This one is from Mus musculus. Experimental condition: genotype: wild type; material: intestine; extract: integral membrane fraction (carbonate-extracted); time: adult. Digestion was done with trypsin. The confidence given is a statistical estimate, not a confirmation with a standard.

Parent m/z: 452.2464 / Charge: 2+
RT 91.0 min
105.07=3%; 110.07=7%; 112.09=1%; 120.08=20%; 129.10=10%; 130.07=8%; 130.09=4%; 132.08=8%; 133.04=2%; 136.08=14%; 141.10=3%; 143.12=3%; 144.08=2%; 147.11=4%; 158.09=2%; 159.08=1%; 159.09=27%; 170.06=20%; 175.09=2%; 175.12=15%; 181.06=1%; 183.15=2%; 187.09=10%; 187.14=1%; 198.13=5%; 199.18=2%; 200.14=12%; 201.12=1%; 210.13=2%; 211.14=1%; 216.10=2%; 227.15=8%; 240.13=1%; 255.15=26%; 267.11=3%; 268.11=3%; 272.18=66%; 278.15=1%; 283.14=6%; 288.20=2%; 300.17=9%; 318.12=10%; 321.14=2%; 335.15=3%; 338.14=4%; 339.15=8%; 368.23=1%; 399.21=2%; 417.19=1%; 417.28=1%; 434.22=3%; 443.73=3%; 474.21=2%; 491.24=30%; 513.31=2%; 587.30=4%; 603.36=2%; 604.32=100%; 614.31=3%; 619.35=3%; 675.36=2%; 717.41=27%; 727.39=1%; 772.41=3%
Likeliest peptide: WILGVC(+57.02)R
Estimated confidence: high, 99%
PTMs: carbamidomethylation on C6; Elemental formula: C41H66N12O9S; Bonds covered: 6 of 6; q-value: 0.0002; Protein: Butyrophilin-like 6 (Btnl6, A2CG22); Residues: 401-407; Residues the ladder does not order: none
Labelled peaks: 112.09 [imm. R-NH3], 133.04 [imm. C(cam)], 158.09 [y1-NH3], 159.09 [imm. W], 175.12 [y1], 272.18 [a2], 300.17 [b2], 318.12 [y2-NH3], 335.15 [y2], 417.19 [y3-NH3], 434.22 [y3], 443.73 [p-NH3++], 474.21 [y4-NH3], 491.24 [y4], 587.30 [y5-NH3], 604.32 [y5], 717.41 [y6]